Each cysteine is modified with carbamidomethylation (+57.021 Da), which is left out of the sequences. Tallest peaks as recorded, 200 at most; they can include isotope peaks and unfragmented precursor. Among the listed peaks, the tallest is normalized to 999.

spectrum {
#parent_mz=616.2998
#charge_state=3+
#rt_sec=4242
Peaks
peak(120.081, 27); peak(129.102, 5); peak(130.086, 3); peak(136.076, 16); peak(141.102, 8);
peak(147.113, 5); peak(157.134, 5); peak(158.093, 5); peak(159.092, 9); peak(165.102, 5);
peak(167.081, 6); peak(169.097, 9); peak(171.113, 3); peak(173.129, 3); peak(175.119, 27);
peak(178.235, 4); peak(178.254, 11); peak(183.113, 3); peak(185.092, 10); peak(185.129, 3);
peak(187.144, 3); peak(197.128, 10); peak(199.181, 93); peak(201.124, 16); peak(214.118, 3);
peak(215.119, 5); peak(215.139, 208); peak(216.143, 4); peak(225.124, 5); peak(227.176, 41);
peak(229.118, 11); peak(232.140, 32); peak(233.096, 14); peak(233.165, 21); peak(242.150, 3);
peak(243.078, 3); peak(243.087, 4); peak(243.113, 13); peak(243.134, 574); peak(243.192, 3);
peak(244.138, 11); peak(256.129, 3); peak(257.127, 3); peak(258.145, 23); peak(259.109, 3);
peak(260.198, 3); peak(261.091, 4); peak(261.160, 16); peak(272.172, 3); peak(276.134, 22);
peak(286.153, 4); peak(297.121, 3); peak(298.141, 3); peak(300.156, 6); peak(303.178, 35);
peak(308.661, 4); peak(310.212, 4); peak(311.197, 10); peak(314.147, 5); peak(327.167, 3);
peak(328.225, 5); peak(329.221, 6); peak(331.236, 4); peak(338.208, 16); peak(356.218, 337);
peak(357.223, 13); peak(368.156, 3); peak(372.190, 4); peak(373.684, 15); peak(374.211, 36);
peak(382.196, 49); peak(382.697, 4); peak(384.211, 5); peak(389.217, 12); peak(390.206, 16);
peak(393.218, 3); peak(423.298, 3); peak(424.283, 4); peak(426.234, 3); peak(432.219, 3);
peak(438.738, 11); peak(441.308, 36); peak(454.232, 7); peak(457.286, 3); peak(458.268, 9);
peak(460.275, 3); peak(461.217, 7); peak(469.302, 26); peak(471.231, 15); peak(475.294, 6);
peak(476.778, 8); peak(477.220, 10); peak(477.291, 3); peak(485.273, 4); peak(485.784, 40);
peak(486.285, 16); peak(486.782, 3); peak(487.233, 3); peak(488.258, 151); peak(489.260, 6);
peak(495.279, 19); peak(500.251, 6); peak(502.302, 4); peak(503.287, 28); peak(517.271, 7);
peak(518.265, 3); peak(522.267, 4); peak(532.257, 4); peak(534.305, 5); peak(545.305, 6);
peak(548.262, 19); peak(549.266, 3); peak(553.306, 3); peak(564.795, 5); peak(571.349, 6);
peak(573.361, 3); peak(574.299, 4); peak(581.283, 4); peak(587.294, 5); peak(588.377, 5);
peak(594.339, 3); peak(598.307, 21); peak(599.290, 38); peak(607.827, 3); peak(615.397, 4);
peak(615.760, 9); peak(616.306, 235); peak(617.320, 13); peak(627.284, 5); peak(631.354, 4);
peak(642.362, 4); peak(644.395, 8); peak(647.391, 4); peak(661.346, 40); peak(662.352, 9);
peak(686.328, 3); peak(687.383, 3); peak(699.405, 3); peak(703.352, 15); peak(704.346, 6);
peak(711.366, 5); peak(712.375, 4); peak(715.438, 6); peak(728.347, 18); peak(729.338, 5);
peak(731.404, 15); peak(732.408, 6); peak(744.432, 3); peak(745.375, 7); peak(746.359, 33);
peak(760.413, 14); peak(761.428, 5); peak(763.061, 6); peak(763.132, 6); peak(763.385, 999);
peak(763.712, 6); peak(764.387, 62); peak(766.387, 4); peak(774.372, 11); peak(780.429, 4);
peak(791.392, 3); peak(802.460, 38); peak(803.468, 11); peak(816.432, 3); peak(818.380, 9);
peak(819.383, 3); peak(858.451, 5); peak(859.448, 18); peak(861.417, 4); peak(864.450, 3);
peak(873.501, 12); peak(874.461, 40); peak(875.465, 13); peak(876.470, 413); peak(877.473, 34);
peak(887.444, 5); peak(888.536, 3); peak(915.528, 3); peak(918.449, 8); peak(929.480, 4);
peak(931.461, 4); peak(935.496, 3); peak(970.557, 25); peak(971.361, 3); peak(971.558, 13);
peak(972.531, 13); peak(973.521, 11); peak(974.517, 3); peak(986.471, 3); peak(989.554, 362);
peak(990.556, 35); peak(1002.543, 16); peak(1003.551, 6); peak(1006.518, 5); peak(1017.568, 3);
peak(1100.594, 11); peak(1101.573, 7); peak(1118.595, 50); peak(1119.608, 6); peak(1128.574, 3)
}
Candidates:
1. FPHLVGN[Deamidated]YGSAWQNQK [25%]
Marked peaks: Imm-F (120.08), y_1-18 (129.10), y_1-17 (130.09), Imm-Y (136.08), y_1 (147.11), Imm-W (159.09), y_2-17 (258.15), y_3-17 (372.19), y_3 (389.22), b_4 (495.28), y_4-17 (500.25), y_4 (517.27), y_9-18^2 (532.26), b_5 (594.34), y_11^2 (627.28), y_5-17 (686.33), y_5 (703.35), b_7 (766.39), y_7 (861.42), y_8 (918.45), b_9 (986.47)

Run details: Biological source: Moorella thermoacetica ATCC 39073. The sample: strain: ATCC 39073. Proteolytic enzyme: trypsin. Acquisition details: instrument Orbitrap Fusion Lumos, fragmentation HCD.